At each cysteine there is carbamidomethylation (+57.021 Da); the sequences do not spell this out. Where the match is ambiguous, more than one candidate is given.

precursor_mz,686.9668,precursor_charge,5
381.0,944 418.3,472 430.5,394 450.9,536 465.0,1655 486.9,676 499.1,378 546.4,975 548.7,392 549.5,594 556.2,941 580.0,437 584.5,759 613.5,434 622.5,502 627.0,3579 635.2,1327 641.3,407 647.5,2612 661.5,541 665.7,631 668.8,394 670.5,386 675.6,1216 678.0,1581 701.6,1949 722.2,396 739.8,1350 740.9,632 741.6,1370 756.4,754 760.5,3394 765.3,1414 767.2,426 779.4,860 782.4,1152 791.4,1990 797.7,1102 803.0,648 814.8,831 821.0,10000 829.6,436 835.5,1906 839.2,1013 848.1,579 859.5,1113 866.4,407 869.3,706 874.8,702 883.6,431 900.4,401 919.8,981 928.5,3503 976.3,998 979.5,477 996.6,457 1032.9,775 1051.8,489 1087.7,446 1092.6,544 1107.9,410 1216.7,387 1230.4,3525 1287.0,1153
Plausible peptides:
#1 VRENYEHPAATVLLTAHQALEDLVLTKNER, probability 0.99
Elemental formula: C150H244N44O48
Monoisotopic mass: 3429.8005 Da
Explained intensity: 52%
Cleavages seen: 19 of 29
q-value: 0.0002
Order taken from the database: V1-E6, P8-A9, T11-V12, A19-L20, N28-R30
Explained peaks: 381.0 y6^2, 418.3 y3, 465.0 b7^2, 486.9 y8^2, 546.4 y4, 584.5 b10^2, 635.2 b17^3 or b11^2, 647.5 y5, 678.0 b18^3, 760.5 y6, 765.3 y13^2, 779.4 y21^3, 782.4 b21^3, 791.4 b6, 797.7 b14^2, 835.5 y23^3, 839.2 b15-H2O^2, 848.1 b15^2, 859.5 y7, 883.6 b16^2, 900.4 a7, 919.8 y16^2, 928.5 b7, 976.3 y17^2, 1032.9 y18^2, 1087.7 y9, 1216.7 y10, 1230.4 b22^2, 1287.0 b23^2

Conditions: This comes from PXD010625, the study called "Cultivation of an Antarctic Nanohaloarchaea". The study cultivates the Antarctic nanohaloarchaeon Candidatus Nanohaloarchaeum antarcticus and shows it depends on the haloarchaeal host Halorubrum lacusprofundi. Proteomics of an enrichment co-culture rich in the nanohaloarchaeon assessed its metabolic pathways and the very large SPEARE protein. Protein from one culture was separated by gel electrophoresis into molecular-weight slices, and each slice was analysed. Experimental condition: run type: fraction series; organism: Candidatus Nanohaloarchaeum antarcticus with Halorubrum lacusprofundi (enrichment co-culture); material: cells (whole cell protein extract); extract: SDS-PAGE gel slice, in-gel trypsin digest; fraction: gel slice 52-95 kDa. Protease: trypsin. Source instrument: Orbitrap Fusion Lumos. MS2 resolution: low (0.5 m/z tolerance).